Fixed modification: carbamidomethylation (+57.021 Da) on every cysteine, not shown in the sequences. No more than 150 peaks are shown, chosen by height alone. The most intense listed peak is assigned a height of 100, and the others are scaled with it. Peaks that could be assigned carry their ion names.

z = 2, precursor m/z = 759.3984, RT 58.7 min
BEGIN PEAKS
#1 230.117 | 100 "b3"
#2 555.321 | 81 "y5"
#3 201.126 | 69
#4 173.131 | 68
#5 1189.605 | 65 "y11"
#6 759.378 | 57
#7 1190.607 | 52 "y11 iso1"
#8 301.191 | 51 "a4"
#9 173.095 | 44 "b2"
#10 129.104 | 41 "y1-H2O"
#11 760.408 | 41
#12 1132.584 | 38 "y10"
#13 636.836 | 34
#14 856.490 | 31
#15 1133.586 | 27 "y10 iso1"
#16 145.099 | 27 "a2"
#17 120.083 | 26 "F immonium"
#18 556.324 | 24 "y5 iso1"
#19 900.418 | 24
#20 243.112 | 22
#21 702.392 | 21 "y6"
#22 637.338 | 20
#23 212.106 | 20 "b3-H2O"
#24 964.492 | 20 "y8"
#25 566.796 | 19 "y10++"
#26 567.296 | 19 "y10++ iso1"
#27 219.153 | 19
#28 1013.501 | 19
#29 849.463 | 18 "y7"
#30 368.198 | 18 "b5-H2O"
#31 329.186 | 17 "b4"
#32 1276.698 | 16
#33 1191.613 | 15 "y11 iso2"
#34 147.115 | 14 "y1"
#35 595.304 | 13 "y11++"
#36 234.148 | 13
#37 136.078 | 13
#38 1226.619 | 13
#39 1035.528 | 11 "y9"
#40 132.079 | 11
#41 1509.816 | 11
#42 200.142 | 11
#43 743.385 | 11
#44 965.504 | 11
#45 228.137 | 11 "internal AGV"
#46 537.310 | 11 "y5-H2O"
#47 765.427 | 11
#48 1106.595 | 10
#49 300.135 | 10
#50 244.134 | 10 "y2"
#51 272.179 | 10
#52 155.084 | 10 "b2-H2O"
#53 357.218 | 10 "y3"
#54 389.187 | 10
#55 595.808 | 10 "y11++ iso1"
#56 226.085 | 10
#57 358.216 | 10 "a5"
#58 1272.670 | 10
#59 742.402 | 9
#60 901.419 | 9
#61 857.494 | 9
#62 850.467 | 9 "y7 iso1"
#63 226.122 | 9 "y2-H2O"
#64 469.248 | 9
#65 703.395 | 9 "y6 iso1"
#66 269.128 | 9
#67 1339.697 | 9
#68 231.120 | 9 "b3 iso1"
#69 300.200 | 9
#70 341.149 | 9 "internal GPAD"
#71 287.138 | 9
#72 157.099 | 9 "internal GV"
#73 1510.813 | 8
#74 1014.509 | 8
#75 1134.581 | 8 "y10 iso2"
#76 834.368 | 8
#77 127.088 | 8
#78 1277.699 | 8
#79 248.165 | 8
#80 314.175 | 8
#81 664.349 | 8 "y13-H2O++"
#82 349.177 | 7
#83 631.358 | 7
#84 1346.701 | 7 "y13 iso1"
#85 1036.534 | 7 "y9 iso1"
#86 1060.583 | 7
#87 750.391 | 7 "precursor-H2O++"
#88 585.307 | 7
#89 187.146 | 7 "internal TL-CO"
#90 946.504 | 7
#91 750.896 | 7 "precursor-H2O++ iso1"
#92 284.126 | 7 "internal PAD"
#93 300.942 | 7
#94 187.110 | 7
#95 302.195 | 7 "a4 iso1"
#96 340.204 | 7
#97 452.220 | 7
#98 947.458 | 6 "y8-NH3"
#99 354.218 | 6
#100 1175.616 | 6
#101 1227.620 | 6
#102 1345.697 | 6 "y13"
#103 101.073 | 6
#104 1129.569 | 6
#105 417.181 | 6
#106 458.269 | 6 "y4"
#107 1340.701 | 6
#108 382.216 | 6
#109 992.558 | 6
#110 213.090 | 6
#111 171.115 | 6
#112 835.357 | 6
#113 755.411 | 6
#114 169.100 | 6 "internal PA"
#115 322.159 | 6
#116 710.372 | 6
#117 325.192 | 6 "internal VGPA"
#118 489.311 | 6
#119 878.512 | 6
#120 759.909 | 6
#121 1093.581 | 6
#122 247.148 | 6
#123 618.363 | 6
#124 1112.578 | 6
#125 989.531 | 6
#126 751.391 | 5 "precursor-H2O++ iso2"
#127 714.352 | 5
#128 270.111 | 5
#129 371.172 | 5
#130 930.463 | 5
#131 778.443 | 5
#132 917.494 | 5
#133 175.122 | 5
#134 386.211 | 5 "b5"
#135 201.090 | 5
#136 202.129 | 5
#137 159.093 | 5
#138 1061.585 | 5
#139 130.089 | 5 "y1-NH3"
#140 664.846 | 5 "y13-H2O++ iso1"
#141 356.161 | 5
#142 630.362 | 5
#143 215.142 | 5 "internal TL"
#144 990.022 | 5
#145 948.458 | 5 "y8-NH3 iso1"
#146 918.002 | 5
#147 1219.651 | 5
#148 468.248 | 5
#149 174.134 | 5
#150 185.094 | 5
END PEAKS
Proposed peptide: TAGVGPADFFPTLN[-17.0265]K
Confidence: 75%
Measured neutral mass: 1516.782 Da

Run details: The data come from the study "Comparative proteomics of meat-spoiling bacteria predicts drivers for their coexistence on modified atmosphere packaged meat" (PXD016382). The sample: material: bacterial cells; medium: meat simulation medium; time: exponential growth phase. Protein cleavage by trypsin. Mass spectrometer: Q Exactive HF-X. Fragmentation method: HCD.